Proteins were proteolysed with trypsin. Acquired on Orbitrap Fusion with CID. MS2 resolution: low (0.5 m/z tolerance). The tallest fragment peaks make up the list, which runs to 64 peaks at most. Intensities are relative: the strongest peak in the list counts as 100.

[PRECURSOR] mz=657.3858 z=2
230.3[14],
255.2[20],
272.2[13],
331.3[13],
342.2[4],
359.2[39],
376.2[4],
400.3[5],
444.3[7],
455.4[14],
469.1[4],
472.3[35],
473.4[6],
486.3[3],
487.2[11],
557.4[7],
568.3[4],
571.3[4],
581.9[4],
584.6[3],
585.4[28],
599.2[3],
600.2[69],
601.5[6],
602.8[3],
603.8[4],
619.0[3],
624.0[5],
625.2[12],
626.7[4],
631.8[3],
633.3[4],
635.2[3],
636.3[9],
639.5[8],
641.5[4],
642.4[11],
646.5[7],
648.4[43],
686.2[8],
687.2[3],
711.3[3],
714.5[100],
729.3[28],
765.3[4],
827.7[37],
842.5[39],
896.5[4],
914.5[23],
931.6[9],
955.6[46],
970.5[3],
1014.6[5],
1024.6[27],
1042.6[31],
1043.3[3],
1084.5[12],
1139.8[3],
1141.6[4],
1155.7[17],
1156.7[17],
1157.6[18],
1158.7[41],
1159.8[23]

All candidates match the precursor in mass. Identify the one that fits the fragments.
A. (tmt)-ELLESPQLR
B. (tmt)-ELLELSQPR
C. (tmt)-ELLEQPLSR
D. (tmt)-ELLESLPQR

Best fit: B

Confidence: 99%
Annotated peaks:
mz,ion
714.5,b4
600.2,y5
955.6,y8
648.4,precursor-H2O^2
842.5,y7
359.2,b1
827.7,b5
472.3,b2
1042.6,b7
729.3,y6
585.4,b3
1024.6,b7-H2O
914.5,b6
255.2,y2-NH3
272.2,y2
331.3,a1
487.2,y4
557.4,a3
444.3,a2
473.4,b2 13C
400.3,y3
1014.6,a7
896.5,b6-H2O
711.3,y6-H2O
1139.8,b8